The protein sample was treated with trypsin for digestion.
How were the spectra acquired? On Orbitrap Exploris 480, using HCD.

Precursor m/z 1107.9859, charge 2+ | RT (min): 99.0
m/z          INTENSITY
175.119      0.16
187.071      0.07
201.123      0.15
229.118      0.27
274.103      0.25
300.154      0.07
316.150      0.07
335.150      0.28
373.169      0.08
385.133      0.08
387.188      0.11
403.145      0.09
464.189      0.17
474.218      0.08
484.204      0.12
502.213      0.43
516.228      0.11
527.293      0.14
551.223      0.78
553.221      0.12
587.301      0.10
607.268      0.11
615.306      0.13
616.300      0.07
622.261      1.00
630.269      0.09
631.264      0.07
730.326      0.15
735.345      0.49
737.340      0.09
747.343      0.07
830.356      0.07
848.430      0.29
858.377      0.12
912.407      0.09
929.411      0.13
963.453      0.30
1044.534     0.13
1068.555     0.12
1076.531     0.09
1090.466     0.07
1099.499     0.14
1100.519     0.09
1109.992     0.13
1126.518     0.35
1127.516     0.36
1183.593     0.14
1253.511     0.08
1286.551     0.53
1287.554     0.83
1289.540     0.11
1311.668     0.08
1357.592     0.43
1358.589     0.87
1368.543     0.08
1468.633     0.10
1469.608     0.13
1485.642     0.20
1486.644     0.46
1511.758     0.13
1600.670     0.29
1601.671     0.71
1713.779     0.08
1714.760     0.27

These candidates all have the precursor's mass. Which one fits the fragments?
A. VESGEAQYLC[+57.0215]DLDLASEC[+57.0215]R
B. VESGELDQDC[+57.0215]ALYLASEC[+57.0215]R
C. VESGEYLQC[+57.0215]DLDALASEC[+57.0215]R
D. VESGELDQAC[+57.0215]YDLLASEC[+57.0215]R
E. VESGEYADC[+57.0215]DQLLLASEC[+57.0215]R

D
Matched b and y fragment ions: 12 for A, 17 for B, 11 for C, 20 for D and 12 for E.

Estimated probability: 99%
Peak labels:
mz,ion
622.261,y5
1287.554,y10 isotope
551.223,y4
1286.551,y10
735.345,y6
502.213,b5
1357.592,y11
1127.516,y9 isotope
1126.518,y9
963.453,y8
848.430,y7
1600.670,y13
335.150,y2
229.118,b2
274.103,int(ESG)
1485.642,y12
464.189,y3
175.119,y1
201.123,a2
730.326,b7
929.411,b9
484.204,b5-H2O
858.377,b8
387.188,int(SGEL)
1468.633,y12-NH3
403.145,int(ESGE)
373.169,b4
474.218,a5
316.150,b3
300.154,int(GEL)
187.071,int(GE)